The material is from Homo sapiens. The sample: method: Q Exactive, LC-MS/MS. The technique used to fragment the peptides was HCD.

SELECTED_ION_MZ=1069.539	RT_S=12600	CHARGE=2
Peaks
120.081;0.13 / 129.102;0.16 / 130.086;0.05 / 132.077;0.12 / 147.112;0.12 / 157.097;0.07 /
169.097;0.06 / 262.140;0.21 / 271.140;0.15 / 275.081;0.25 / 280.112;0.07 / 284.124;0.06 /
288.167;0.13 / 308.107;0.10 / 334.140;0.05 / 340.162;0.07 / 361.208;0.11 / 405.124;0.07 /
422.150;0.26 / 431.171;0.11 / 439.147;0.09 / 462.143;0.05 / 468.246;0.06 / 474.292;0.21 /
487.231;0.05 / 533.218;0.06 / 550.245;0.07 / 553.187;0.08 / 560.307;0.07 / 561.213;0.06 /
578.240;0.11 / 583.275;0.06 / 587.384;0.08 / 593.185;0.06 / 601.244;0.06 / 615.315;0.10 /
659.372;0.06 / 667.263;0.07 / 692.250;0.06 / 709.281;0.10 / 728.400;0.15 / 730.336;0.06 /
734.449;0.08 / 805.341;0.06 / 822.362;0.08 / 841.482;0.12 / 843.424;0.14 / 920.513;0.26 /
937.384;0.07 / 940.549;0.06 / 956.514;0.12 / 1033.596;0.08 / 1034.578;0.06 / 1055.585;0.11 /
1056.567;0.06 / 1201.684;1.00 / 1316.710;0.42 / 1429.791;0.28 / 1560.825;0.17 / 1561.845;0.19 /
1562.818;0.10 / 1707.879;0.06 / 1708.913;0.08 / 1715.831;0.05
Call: GVNC[+57.0215]FMLDPAIGEFILVDK
Confidence: near certain, 99%
Modifications: carbamidomethylation on C4
Calculated mass: 2137.0588 Da
Share of listed intensity explained: 71%
Backbone bonds with an ion: 15 of 18
Taxon: Homo sapiens
Measured neutral mass: 2137.063 Da
Order not fixed by the main ion series: G1-V2, P9-A10, G12-E13
Labelled peaks: {"147.112": "y1+", "262.140": "y2+", "361.208": "y3+", "474.292": "y4+", "587.384": "y5+", "734.449": "y6+", "920.513": "y8+", "1033.596": "y9+", "1201.684": "y11+", "1316.710": "y12+", "1429.791": "y13+", "1560.825": "y14+", "157.097": "b2+", "271.140": "b3+", "431.171": "b4+", "578.240": "b5+", "709.281": "b6+", "822.362": "b7+", "937.384": "b8+", "130.086": "y1-NH3+", "561.213": "b5-NH3+", "692.250": "b6-NH3+", "805.341": "b7-NH3+", "129.102": "a2+", "550.245": "a5+", "169.097": "internal PA", "275.081": "internal NC[+57.0215]", "280.112": "internal C[+57.0215]F-CO", "284.124": "internal DPA", "308.107": "internal C[+57.0215]F", "334.140": "internal GEF", "422.150": "internal NC[+57.0215]F", "439.147": "internal C[+57.0215]FM", "468.246": "internal PAIGE", "553.187": "internal NC[+57.0215]FM", "615.315": "internal PAIGEF", "120.081": "Imm-F"}